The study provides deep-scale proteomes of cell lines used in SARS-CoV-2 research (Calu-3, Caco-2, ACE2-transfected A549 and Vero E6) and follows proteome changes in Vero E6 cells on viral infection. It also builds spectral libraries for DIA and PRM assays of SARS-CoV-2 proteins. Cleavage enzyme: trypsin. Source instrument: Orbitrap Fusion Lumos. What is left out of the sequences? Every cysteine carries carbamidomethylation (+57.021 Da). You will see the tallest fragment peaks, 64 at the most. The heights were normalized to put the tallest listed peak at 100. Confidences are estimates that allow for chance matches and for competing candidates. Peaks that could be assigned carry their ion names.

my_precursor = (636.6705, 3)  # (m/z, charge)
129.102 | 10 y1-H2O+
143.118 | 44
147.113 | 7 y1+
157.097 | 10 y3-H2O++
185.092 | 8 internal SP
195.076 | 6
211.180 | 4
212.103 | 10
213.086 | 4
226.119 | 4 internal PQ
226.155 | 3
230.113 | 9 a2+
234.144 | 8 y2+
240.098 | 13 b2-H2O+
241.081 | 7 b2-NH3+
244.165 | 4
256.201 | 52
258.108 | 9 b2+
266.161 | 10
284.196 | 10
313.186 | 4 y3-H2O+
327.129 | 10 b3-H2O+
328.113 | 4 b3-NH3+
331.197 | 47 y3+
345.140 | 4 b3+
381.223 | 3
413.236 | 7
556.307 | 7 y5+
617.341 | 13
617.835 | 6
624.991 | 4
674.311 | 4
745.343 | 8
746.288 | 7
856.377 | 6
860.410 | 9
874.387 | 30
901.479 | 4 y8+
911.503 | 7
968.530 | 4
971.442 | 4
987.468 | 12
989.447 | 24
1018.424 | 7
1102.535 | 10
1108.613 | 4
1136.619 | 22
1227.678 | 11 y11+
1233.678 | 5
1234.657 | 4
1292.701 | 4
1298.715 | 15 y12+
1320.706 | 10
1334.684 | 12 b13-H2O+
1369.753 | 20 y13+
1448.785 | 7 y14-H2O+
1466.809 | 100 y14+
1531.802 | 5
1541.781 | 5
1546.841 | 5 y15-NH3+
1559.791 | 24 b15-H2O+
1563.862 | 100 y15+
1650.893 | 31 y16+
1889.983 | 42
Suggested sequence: QESPPAAAVRPFTPQPSK
Probability: 0.99
Other possibilities: none in contention
Modified residues: none | Theoretical neutral mass: 1906.9901 Da | Precursor error: -0.2 ppm | Share of listed intensity explained: 54% | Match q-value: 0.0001 | Order not fixed by the main ion series: Q1-E2, A8-R10, P11-T13, P14-Q15